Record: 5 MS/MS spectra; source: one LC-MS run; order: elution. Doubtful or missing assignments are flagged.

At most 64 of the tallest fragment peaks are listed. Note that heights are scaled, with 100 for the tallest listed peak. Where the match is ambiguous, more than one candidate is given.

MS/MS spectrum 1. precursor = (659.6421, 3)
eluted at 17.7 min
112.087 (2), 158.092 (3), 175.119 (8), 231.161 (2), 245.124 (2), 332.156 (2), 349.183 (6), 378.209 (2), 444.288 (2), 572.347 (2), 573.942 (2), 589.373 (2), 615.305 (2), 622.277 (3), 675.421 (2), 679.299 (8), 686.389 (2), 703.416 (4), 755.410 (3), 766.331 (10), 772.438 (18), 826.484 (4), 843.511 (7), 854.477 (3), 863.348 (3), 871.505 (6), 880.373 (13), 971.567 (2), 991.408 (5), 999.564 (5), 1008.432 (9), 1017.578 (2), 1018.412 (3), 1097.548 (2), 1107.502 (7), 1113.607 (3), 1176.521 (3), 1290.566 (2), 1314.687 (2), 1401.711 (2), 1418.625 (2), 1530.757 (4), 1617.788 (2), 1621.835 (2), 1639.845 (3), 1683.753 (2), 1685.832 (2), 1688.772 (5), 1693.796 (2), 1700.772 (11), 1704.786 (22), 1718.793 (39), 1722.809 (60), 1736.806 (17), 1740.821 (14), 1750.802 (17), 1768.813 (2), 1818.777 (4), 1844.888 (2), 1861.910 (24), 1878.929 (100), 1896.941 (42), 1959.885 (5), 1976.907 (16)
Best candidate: (+304.21)-RQNS(+79.97)VQNSGGSESSR
Match probability: 0.99
Mass error: +0.6 ppm
Protein: N-acyl-phosphatidylethanolamine-hydrolyzing phospholipase D (Napepld, Q769K2)
Taxon: Rattus norvegicus
Ions assigned:
112.087 (2) (Imm-R-NH3), 158.092 (3) (y(1)-NH3), 175.119 (8) (y(1)), 231.161 (2) (b(1)^2), 245.124 (2) (y(2)-NH3), 332.156 (2) (y(3)-NH3), 349.183 (6) (y(3)), 378.209 (2) (none), 444.288 (2) (none), 572.347 (2) (b(2)-NH3), 573.942 (2) (none), 589.373 (2) (b(2)), 615.305 (2) (none), 622.277 (3) (y(6)), 675.421 (2) (a(3)), 679.299 (8) (y(7)), 686.389 (2) (b(3)-NH3), 703.416 (4) (b(3)), 755.410 (3) (none), 766.331 (10) (y(8)), 772.438 (18) (b(4)-H3PO4), 826.484 (4) (none), 843.511 (7) (none), 854.477 (3) (none), 863.348 (3) (y(9)-NH3), 871.505 (6) (b(5)-H3PO4), 880.373 (13) (y(9)), 971.567 (2) (none), 991.408 (5) (y(10)-NH3), 999.564 (5) (b(6)-H3PO4), 1008.432 (9) (y(10)), 1017.578 (2) (none), 1018.412 (3) (none), 1097.548 (2) (b(6)), 1107.502 (7) (y(11)), 1113.607 (3) (b(7)-H3PO4), 1176.521 (3) (y(12)-H3PO4), 1290.566 (2) (y(13)-H3PO4), 1314.687 (2) (b(10)-H3PO4), 1401.711 (2) (b(11)-H3PO4), 1418.625 (2) (y(14)-H3PO4), 1530.757 (4) (b(12)-H3PO4), 1617.788 (2) (b(13)-H3PO4), 1621.835 (2) (none), 1639.845 (3) (none), 1683.753 (2) (none), 1685.832 (2) (none), 1688.772 (5) (none), 1693.796 (2) (none), 1700.772 (11) (none), 1704.786 (22) (none), 1718.793 (39) (none), 1722.809 (60) (none), 1736.806 (17) (none), 1740.821 (14) (none), 1750.802 (17) (none), 1768.813 (2) (none), 1818.777 (4) (none), 1844.888 (2) (none), 1861.910 (24) (none), 1878.929 (100) (none), 1896.941 (42) (none), 1959.885 (5) (none), 1976.907 (16) (prec)

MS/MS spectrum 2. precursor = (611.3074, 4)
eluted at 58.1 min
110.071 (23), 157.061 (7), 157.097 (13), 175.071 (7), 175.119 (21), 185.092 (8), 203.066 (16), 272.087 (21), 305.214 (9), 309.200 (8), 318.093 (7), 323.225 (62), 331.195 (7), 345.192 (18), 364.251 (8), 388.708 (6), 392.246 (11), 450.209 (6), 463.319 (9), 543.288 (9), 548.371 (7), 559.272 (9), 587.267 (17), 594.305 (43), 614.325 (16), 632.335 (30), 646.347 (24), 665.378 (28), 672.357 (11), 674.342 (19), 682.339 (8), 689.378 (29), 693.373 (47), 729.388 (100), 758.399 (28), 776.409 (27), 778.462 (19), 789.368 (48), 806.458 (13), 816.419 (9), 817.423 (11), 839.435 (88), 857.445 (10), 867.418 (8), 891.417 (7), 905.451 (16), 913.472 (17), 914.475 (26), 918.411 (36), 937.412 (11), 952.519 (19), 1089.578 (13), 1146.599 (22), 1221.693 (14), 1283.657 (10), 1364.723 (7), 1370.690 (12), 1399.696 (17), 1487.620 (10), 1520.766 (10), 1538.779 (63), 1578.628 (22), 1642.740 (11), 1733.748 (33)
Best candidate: (+304.21)-SDSVLPASHGHLPQAGS(+79.97)LER
Match probability: 0.99
Mass error: -0.8 ppm
Protein: Misshapen-like kinase 1 (Mink1, F1LP90)
Taxon: Rattus norvegicus
Ions assigned:
110.071 (23) (Imm-H), 157.061 (7) (none), 157.097 (13) (none), 175.071 (7) (none), 175.119 (21) (y(1)), 185.092 (8) (none), 203.066 (16) (none), 272.087 (21) (none), 305.214 (9) (cleaved tag), 309.200 (8) (none), 318.093 (7) (none), 323.225 (62) (none), 331.195 (7) (none), 345.192 (18) (none), 364.251 (8) (a(1)), 388.708 (6) (none), 392.246 (11) (b(1)), 450.209 (6) (int(PASHG)), 463.319 (9) (none), 543.288 (9) (y(5)-H3PO4), 548.371 (7) (none), 559.272 (9) (none), 587.267 (17) (int(PASHGH)), 594.305 (43) (b(3)), 614.325 (16) (y(6)-H3PO4), 632.335 (30) (none), 646.347 (24) (none), 665.378 (28) (a(4)), 672.357 (11) (none), 674.342 (19) (none), 682.339 (8) (none), 689.378 (29) (none), 693.373 (47) (b(4)), 729.388 (100) (none), 758.399 (28) (none), 776.409 (27) (none), 778.462 (19) (a(5)), 789.368 (48) (none), 806.458 (13) (b(5)), 816.419 (9) (none), 817.423 (11) (none), 839.435 (88) (y(8)-H3PO4), 857.445 (10) (b(14)-NH3^2), 867.418 (8) (none), 891.417 (7) (none), 905.451 (16) (none), 913.472 (17) (none), 914.475 (26) (none), 918.411 (36) (none), 937.412 (11) (y(8)), 952.519 (19) (y(9)-H3PO4), 1089.578 (13) (y(10)-H3PO4), 1146.599 (22) (y(11)-H3PO4), 1221.693 (14) (none), 1283.657 (10) (y(12)-H3PO4), 1364.723 (7) (none), 1370.690 (12) (y(13)-H3PO4), 1399.696 (17) (none), 1487.620 (10) (none), 1520.766 (10) (none), 1538.779 (63) (y(15)-H3PO4), 1578.628 (22) (none), 1642.740 (11) (none), 1733.748 (33) (none)

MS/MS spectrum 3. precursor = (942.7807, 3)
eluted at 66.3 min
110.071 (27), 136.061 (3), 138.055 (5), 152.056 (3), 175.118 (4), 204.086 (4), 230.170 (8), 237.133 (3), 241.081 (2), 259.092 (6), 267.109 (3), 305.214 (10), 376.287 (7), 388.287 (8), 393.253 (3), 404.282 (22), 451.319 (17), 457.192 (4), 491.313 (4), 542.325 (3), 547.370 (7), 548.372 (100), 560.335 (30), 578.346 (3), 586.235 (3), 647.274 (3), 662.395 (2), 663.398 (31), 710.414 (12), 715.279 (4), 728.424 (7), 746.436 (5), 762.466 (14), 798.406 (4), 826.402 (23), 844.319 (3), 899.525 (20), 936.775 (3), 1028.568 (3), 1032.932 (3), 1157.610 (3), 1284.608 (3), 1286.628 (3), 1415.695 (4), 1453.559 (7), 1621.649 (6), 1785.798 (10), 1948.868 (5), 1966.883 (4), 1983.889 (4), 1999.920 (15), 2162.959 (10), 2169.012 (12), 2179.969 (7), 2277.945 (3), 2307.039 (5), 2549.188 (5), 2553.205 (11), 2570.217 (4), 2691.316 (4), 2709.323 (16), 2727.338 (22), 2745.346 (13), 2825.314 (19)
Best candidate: (+304.21)-VSS(+79.97)PAPTEEEEEEEHVDPK(+304.21)
Match probability: 0.80
Next best: (+304.21)-VSSPAPT(+79.97)EEEEEEEHVDPK(+304.21), probability 0.20
Same sequence; the site is what is uncertain.
Protein: AT-rich interaction domain 1A (Arid1a, D4A3E3)
Taxon: Rattus norvegicus
Ions assigned (top candidate):
110.071 (27) (Imm-H), 136.061 (3) (none), 138.055 (5) (none), 152.056 (3) (none), 175.118 (4) (none), 204.086 (4) (none), 230.170 (8) (none), 237.133 (3) (int(HV)), 241.081 (2) (int(EE-H2O)), 259.092 (6) (int(EE)), 267.109 (3) (int(EH)), 305.214 (10) (cleaved tag), 376.287 (7) (a(1)), 388.287 (8) (none), 393.253 (3) (none), 404.282 (22) (b(1)), 451.319 (17) (y(1)), 457.192 (4) (int(PTEE)), 491.313 (4) (b(2)), 542.325 (3) (none), 547.370 (7) (none), 548.372 (100) (y(2)), 560.335 (30) (b(3)-H3PO4), 578.346 (3) (none), 586.235 (3) (int(PTEEE)), 647.274 (3) (none), 662.395 (2) (none), 663.398 (31) (y(3)), 710.414 (12) (none), 715.279 (4) (int(PTEEEE)), 728.424 (7) (b(5)-H3PO4), 746.436 (5) (none), 762.466 (14) (y(4)), 798.406 (4) (a(5)), 826.402 (23) (b(5)), 844.319 (3) (none), 899.525 (20) (y(5)), 936.775 (3) (prec-H2O^3), 1028.568 (3) (y(6)), 1032.932 (3) (b(15)^2), 1157.610 (3) (y(7)), 1284.608 (3) (none), 1286.628 (3) (none), 1415.695 (4) (y(9)), 1453.559 (7) (none), 1621.649 (6) (none), 1785.798 (10) (y(12)-NH3), 1948.868 (5) (none), 1966.883 (4) (b(15)-H3PO4), 1983.889 (4) (y(14)-NH3), 1999.920 (15) (none), 2162.959 (10) (none), 2169.012 (12) (y(16)), 2179.969 (7) (none), 2277.945 (3) (none), 2307.039 (5) (none), 2549.188 (5) (none), 2553.205 (11) (none), 2570.217 (4) (none), 2691.316 (4) (none), 2709.323 (16) (none), 2727.338 (22) (none), 2745.346 (13) (none), 2825.314 (19) (none)

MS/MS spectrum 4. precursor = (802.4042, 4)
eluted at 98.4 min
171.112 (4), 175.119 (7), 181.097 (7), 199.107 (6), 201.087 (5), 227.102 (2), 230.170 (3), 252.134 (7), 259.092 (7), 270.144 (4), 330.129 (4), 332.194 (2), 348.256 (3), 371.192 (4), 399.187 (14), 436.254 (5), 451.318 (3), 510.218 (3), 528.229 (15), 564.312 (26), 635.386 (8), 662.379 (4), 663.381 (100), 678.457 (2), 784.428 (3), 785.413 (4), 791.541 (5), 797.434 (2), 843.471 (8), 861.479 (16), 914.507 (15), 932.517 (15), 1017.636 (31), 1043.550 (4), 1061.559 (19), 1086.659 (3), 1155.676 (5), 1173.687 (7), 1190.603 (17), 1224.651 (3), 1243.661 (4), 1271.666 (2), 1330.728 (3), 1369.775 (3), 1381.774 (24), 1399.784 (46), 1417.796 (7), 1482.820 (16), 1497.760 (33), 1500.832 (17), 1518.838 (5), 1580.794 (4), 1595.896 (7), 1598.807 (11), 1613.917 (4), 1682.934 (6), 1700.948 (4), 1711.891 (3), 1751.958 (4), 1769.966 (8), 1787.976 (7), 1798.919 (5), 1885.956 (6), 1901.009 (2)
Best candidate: (+304.21)-MQVPTAEEMSSLTPESS(+79.97)PELAK(+304.21)R
Match probability: 0.90
Next best: (+304.21)-MQVPTAEEMSSLTPES(+79.97)SPELAK(+304.21)R, probability 0.05
Same sequence; the site is what is uncertain.
Mass error: -0.6 ppm
Protein: Serine/threonine-protein kinase BRSK1 (Brsk1, B2DD29)
Taxon: Rattus norvegicus
Ions assigned (top candidate):
171.112 (4) (int(PT-CO)), 175.119 (7) (y(1)), 181.097 (7) (int(PT-H2O)), 199.107 (6) (int(PT)), 201.087 (5) (int(AE)), 227.102 (2) (int(PE)), 230.170 (3) (none), 252.134 (7) (int(PTA-H2O)), 259.092 (7) (int(EE)), 270.144 (4) (int(PTA)), 330.129 (4) (int(AEE)), 332.194 (2) (none), 348.256 (3) (none), 371.192 (4) (none), 399.187 (14) (int(PTAE)), 436.254 (5) (b(1)), 451.318 (3) (none), 510.218 (3) (none), 528.229 (15) (int(PTAEE)), 564.312 (26) (b(2)), 635.386 (8) (a(3)), 662.379 (4) (none), 663.381 (100) (b(3)), 678.457 (2) (y(3)), 784.428 (3) (none), 785.413 (4) (none), 791.541 (5) (y(4)), 797.434 (2) (none), 843.471 (8) (b(5)-H2O), 861.479 (16) (b(5)), 914.507 (15) (b(6)-H2O), 932.517 (15) (b(6)), 1017.636 (31) (y(6)), 1043.550 (4) (b(7)-H2O), 1061.559 (19) (b(7)), 1086.659 (3) (y(7)-H3PO4), 1155.676 (5) (none), 1173.687 (7) (y(8)-H3PO4), 1190.603 (17) (b(8)), 1224.651 (3) (none), 1243.661 (4) (none), 1271.666 (2) (y(8)), 1330.728 (3) (none), 1369.775 (3) (none), 1381.774 (24) (none), 1399.784 (46) (y(10)-H3PO4), 1417.796 (7) (none), 1482.820 (16) (none), 1497.760 (33) (y(10)), 1500.832 (17) (y(11)-H3PO4), 1518.838 (5) (none), 1580.794 (4) (y(11)-H2O), 1595.896 (7) (none), 1598.807 (11) (y(11)), 1613.917 (4) (y(12)-H3PO4), 1682.934 (6) (none), 1700.948 (4) (y(13)-H3PO4), 1711.891 (3) (y(12)), 1751.958 (4) (none), 1769.966 (8) (none), 1787.976 (7) (y(14)-H3PO4), 1798.919 (5) (y(13)), 1885.956 (6) (y(14)), 1901.009 (2) (none)

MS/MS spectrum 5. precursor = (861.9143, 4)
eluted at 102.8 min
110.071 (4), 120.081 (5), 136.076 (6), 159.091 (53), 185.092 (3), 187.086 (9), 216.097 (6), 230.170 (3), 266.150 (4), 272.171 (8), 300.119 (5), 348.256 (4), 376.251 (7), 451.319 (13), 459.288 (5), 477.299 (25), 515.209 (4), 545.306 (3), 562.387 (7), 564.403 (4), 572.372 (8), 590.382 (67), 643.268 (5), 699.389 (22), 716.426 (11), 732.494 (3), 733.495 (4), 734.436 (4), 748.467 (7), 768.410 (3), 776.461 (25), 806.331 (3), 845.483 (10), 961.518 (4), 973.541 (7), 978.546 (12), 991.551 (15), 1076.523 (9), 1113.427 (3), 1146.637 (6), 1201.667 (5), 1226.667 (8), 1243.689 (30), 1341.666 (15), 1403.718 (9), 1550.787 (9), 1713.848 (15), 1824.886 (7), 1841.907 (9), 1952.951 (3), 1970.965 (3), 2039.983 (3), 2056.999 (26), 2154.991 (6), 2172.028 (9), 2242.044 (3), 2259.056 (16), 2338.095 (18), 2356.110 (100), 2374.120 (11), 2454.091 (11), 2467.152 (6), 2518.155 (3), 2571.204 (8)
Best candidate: (+304.21)-ATLWSQPSDSQQYFC(+57.02)PPAPLS(+79.97)PSSRPR
Match probability: 0.98
Mass error: -0.4 ppm
Protein: Septin-4 (Septin4, A0A096MJN4)
Taxon: Rattus norvegicus
Ions assigned:
110.071 (4) (none), 120.081 (5) (Imm-F), 136.076 (6) (Imm-Y), 159.091 (53) (Imm-W), 185.092 (3) (int(PS)), 187.086 (9) (none), 216.097 (6) (int(SQ)), 230.170 (3) (none), 266.150 (4) (int(PPA)), 272.171 (8) (y(2)), 300.119 (5) (int(PSD)), 348.256 (4) (a(1)), 376.251 (7) (b(1)), 451.319 (13) (none), 459.288 (5) (b(2)-H2O), 477.299 (25) (b(2)), 515.209 (4) (int(PSDSQ)), 545.306 (3) (none), 562.387 (7) (a(3)), 564.403 (4) (none), 572.372 (8) (b(3)-H2O), 590.382 (67) (b(3)), 643.268 (5) (int(PSDSQQ)), 699.389 (22) (y(6)), 716.426 (11) (none), 732.494 (3) (none), 733.495 (4) (none), 734.436 (4) (none), 748.467 (7) (a(4)), 768.410 (3) (y(7)-H3PO4), 776.461 (25) (b(4)), 806.331 (3) (none), 845.483 (10) (b(5)-H2O), 961.518 (4) (none), 973.541 (7) (b(6)-H2O), 978.546 (12) (y(9)-H3PO4), 991.551 (15) (b(6)), 1076.523 (9) (y(9)), 1113.427 (3) (none), 1146.637 (6) (y(11)-H3PO4), 1201.667 (5) (none), 1226.667 (8) (none), 1243.689 (30) (y(12)-H3PO4), 1341.666 (15) (y(12)), 1403.718 (9) (y(13)-H3PO4), 1550.787 (9) (y(14)-H3PO4), 1713.848 (15) (y(15)-H3PO4), 1824.886 (7) (none), 1841.907 (9) (y(16)-H3PO4), 1952.951 (3) (none), 1970.965 (3) (none), 2039.983 (3) (none), 2056.999 (26) (y(18)-H3PO4), 2154.991 (6) (y(18)), 2172.028 (9) (y(19)-H3PO4), 2242.044 (3) (none), 2259.056 (16) (y(20)-H3PO4), 2338.095 (18) (none), 2356.110 (100) (y(21)-H3PO4), 2374.120 (11) (none), 2454.091 (11) (y(21)), 2467.152 (6) (none), 2518.155 (3) (none), 2571.204 (8) (y(23)-H3PO4)

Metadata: Organism: Rattus norvegicus. Conditions of this sample: material: hippocampus; time: aged (70 weeks old at start); extract: phosphopeptide enrichment; tmt mix: ethanol gavage and water gavage rats; fraction: 11. The protein sample was treated with trypsin for digestion. The measurements were made on Q Exactive HF.